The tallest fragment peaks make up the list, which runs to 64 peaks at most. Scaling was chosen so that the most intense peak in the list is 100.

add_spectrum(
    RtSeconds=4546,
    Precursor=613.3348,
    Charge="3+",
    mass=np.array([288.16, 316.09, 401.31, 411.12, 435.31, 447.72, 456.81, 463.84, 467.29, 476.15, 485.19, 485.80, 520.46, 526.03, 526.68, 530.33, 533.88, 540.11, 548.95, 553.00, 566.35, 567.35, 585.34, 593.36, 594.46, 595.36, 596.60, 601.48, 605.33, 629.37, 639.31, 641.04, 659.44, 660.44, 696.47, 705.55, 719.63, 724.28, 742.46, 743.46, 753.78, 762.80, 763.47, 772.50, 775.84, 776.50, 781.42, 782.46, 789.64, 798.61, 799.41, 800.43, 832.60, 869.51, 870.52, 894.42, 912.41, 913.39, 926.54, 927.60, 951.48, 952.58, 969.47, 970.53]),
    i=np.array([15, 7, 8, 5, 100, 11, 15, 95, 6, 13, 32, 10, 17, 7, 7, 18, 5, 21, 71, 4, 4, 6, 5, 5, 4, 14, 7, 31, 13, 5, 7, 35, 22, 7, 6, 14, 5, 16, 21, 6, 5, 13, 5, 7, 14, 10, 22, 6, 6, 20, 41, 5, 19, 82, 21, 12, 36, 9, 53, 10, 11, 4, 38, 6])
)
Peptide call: ELADEALGLGPLEELLR (99%)
PTMs: none | Formula: C81H136N20O28 | Calculated mass: 1836.9833 Da | Precursor mass error: -0.4 ppm | Precursor neutral mass: 1836.983 Da
Assignments:
y2 +LR	288.16
y3 +L	401.31
y4 +E	530.33
y5 +E	659.44
y6 +L	772.50
y7 +P	869.51
y7++	435.31
y8 +G	926.54
y8++	463.84
y9++ +L	520.46
y10++ +G	548.95
y11++ +L	605.33
y12++ +A	641.04
y13++ +E	705.55
y14++ +D	762.80
y15++ +A	798.61
b6	629.37
b7 +L	742.46
b8 +G	799.41
b9 +L	912.41
b9++	456.81
b10 +G	969.47
b10++	485.19
b11++ +P	533.88
b15++	775.84
b16++ +L	832.60
b4-H2O	411.12
b7-H2O	724.28
b8-H2O	781.42
b9-H2O	894.42
b9-H2O++	447.72
b10-H2O	951.48
y5 isotope	660.44
b7 isotope	743.46
b8-H2O isotope	782.46
b8 isotope	800.43
y7 isotope	870.52
b9 isotope	913.39
y8 isotope	927.60
b10-H2O isotope	952.58
b10 isotope	970.53

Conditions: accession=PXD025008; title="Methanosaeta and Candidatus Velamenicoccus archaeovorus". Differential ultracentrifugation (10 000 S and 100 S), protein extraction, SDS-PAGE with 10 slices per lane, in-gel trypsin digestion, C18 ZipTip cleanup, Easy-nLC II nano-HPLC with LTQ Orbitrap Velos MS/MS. Conditions of this sample: run type: fraction series; organism: Methanosaeta and Candidatus Velamenicoccus archaeovorus (enrichment culture); material: cells; medium: methanogenic medium with limonene as carbon source; extract: 10 000 S pellet (10kS cells); fraction: gel slice 02. The digestion used trypsin. The peptide ions were fragmented by CID; the mass spectrometer was LTQ Orbitrap Velos. Fragment masses are of low resolution, good to about 0.5 m/z.